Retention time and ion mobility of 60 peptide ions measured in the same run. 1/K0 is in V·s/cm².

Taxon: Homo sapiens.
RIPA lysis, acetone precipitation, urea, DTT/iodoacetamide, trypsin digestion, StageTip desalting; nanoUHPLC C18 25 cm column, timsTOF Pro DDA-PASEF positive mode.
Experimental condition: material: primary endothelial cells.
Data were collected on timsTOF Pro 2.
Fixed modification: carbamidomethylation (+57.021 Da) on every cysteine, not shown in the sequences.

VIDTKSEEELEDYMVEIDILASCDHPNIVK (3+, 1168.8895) RT 60.0 min; 1/K0 = 1.297
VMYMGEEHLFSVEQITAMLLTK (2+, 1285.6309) RT 62.2 min; 1/K0 = 1.371
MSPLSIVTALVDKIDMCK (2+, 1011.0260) RT 63.8 min; 1/K0 = 1.247
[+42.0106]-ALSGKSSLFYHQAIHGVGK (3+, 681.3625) RT 43.1 min; 1/K0 = 0.966
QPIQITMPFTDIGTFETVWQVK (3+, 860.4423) RT 62.7 min; 1/K0 = 1.071
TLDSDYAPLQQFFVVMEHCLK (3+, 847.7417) RT 62.9 min; 1/K0 = 1.056
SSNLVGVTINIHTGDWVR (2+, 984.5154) RT 45.2 min; 1/K0 = 1.245
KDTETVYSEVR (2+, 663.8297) RT 10.8 min; 1/K0 = 0.966
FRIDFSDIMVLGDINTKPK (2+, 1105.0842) RT 58.2 min; 1/K0 = 1.347
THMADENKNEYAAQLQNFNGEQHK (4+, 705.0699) RT 17.3 min; 1/K0 = 0.962
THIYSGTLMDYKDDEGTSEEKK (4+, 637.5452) RT 17.3 min; 1/K0 = 0.927
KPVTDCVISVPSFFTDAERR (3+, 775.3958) RT 46.1 min; 1/K0 = 1.041
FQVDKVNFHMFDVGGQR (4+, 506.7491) RT 42.1 min; 1/K0 = 0.819
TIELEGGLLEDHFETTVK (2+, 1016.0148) RT 45.3 min; 1/K0 = 1.260
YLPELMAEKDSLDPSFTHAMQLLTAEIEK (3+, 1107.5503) RT 61.4 min; 1/K0 = 1.160
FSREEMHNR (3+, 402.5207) RT 6.2 min; 1/K0 = 0.730
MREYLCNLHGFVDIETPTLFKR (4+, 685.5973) RT 49.3 min; 1/K0 = 0.970
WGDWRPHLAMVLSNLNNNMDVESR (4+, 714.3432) RT 53.8 min; 1/K0 = 0.877
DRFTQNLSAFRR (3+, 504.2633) RT 21.2 min; 1/K0 = 0.798
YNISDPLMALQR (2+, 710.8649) RT 47.2 min; 1/K0 = 0.975
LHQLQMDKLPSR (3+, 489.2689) RT 16.6 min; 1/K0 = 0.796
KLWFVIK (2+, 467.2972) RT 36.5 min; 1/K0 = 0.802
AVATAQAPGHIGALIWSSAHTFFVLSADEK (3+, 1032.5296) RT 61.1 min; 1/K0 = 1.237
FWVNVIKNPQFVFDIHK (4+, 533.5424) RT 53.8 min; 1/K0 = 0.833
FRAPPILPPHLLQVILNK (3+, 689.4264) RT 58.9 min; 1/K0 = 1.014
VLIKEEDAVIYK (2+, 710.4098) RT 23.6 min; 1/K0 = 1.051
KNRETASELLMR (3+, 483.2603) RT 13.3 min; 1/K0 = 0.761
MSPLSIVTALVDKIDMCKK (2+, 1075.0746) RT 62.4 min; 1/K0 = 1.307
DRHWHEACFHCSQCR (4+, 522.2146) RT 8.1 min; 1/K0 = 0.858
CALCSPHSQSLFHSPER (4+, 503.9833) RT 17.8 min; 1/K0 = 0.834
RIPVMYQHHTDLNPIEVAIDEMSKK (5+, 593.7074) RT 49.1 min; 1/K0 = 0.891
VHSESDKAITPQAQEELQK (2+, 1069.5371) RT 11.7 min; 1/K0 = 1.202
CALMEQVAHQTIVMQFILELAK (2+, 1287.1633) RT 63.5 min; 1/K0 = 1.437
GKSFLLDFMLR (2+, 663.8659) RT 54.5 min; 1/K0 = 0.980
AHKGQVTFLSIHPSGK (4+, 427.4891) RT 16.4 min; 1/K0 = 0.763
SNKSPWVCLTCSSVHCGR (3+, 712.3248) RT 22.1 min; 1/K0 = 0.938
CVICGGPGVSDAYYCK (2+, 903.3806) RT 24.4 min; 1/K0 = 1.110
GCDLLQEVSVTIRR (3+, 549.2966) RT 43.6 min; 1/K0 = 0.829
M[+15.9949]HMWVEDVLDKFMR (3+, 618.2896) RT 55.7 min; 1/K0 = 0.902
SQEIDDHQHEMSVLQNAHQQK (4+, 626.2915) RT 13.5 min; 1/K0 = 0.916
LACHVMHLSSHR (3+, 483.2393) RT 8.6 min; 1/K0 = 0.759
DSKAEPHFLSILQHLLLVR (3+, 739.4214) RT 61.5 min; 1/K0 = 1.016
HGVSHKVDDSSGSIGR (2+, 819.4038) RT 6.4 min; 1/K0 = 1.041
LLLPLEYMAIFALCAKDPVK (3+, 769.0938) RT 63.8 min; 1/K0 = 1.037
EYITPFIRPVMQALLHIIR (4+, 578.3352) RT 63.6 min; 1/K0 = 0.890
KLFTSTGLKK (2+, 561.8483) RT 10.3 min; 1/K0 = 0.906
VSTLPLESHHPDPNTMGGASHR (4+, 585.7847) RT 16.7 min; 1/K0 = 0.890
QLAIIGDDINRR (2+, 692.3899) RT 24.8 min; 1/K0 = 1.035
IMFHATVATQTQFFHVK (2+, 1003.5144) RT 37.2 min; 1/K0 = 1.280
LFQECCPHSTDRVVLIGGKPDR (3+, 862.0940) RT 22.4 min; 1/K0 = 1.078
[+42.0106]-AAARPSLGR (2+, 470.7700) RT 11.5 min; 1/K0 = 0.830
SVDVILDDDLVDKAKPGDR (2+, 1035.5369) RT 34.4 min; 1/K0 = 1.259
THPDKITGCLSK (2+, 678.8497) RT 8.8 min; 1/K0 = 0.968
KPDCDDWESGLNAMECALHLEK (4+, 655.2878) RT 53.3 min; 1/K0 = 0.913
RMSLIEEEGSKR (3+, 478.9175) RT 10.8 min; 1/K0 = 0.803
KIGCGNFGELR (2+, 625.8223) RT 16.8 min; 1/K0 = 0.958
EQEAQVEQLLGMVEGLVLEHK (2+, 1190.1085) RT 63.6 min; 1/K0 = 1.371
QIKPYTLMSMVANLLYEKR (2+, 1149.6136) RT 61.3 min; 1/K0 = 1.304
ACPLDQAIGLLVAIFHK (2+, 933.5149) RT 64.2 min; 1/K0 = 1.223
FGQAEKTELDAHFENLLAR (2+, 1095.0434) RT 38.7 min; 1/K0 = 1.325